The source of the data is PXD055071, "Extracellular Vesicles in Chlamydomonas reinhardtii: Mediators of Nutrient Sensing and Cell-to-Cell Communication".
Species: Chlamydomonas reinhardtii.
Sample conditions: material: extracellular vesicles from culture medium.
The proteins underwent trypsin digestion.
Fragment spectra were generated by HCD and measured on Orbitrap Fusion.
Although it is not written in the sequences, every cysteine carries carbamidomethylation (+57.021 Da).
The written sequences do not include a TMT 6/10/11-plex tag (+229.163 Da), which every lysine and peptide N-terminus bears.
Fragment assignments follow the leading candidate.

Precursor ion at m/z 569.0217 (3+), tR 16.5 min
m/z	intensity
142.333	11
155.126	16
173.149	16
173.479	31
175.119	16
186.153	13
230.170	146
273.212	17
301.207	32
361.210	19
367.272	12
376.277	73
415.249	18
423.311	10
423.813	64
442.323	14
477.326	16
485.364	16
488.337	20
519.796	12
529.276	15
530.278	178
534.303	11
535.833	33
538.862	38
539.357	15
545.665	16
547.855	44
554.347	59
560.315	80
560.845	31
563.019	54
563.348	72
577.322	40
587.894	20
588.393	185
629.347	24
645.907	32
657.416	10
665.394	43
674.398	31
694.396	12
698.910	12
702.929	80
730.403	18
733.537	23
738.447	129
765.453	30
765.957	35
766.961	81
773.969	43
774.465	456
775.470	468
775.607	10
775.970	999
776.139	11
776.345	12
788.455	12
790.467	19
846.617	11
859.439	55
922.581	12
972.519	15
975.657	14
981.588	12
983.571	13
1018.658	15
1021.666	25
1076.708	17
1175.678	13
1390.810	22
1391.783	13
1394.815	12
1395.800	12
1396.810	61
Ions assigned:
y1 +K	376.277
y2 +K	733.537
y2²⁺	367.272
y3 +L	846.617
y3²⁺	423.813
y4 +E	975.657
y4²⁺	488.337
y5 +T	1076.708
y5²⁺	538.862
y6²⁺ +V	588.393
y7²⁺ +D	645.907
y8²⁺ +N	702.929
b1 +A	301.207
b2 +N	415.249
b3 +D	530.278
b4 +V	629.347
b5 +T	730.403
b6 +E	859.439
b7 +L	972.519
b8²⁺ +K	665.394
a1	273.212
precursor-H2O³⁺	563.019
precursor-NH3³⁺	563.348
cleaved tag	230.170
Assignment: ANDVTELKK
Est. probability: 0.99
PTMs: only the fixed ones
Calculated mass: 1704.0390 Da
Precursor error: +2.5 ppm
Matched intensity: 28%
Bonds covered: 8 of 8
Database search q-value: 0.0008
Measured neutral mass: 1704.043 Da
Order not fixed by the main ion series: none